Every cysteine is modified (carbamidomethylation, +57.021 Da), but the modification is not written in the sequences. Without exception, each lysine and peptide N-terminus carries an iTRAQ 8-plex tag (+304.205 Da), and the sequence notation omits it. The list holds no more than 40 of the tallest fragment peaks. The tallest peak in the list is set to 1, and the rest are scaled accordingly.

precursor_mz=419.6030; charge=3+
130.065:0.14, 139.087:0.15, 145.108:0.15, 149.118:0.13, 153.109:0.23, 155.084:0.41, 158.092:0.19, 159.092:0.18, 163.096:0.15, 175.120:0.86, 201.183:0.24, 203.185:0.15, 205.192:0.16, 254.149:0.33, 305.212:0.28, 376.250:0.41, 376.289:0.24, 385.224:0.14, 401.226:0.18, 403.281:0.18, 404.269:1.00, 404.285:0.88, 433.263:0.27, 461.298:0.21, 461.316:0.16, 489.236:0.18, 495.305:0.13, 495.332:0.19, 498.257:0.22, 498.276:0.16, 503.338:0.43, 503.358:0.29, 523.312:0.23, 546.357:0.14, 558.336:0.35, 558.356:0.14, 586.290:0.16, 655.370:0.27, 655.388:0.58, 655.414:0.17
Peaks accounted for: {"175.120": "y1 +R", "558.336": "y6", "655.388": "y7 +P", "404.285": "b1 +V", "503.358": "b2 +V", "158.092": "y1-NH3", "385.224": "y4-NH3", "376.289": "a1", "254.149": "int(VPG)", "305.212": "whole tag"}
Proposed peptide: VVVPGVVGAR
Reliability: near certain
Mods: only the fixed ones; Molecular formula: C50[13C]7H101N16[15N]O14; Precursor mass error: -3.8 ppm; Protein match: sulfite oxidase (SUOX, A0ABI7ZJ66); Position in protein: 426-435; Taxon: Felis catus; Neutral mass: 1255.787 Da; Order not fixed by the main ion series: G5-A9

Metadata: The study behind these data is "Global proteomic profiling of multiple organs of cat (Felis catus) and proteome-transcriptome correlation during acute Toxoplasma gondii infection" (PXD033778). Species: Felis catus. Sample details: time: 7 days post-infection. Enzyme: trypsin. The instrument used was TripleTOF 5600.